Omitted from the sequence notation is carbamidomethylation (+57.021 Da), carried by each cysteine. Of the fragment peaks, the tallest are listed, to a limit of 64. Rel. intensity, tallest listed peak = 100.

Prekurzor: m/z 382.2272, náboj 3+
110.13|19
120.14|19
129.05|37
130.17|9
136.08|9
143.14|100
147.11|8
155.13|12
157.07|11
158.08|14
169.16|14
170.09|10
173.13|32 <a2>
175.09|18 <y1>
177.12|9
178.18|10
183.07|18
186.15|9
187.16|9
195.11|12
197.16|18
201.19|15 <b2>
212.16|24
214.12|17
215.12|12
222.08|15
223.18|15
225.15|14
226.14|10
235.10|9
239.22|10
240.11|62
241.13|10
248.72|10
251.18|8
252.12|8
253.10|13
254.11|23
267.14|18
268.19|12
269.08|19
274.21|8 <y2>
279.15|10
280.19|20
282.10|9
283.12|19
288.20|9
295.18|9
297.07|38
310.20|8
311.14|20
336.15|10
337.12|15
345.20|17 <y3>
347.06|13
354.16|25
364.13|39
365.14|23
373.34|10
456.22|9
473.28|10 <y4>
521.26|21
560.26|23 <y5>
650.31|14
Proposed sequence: TVVTAISQAVR
Confidence: 50%
Next best: TVVTALSQAVR 50%

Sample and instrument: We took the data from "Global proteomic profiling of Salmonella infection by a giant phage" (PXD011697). The sample was sourced from Salmonella phage SPN3US. Digestion enzyme: trypsin. Acquisition was done on Orbitrap Fusion Lumos. Fragment m/z values are accurate only to about 0.5.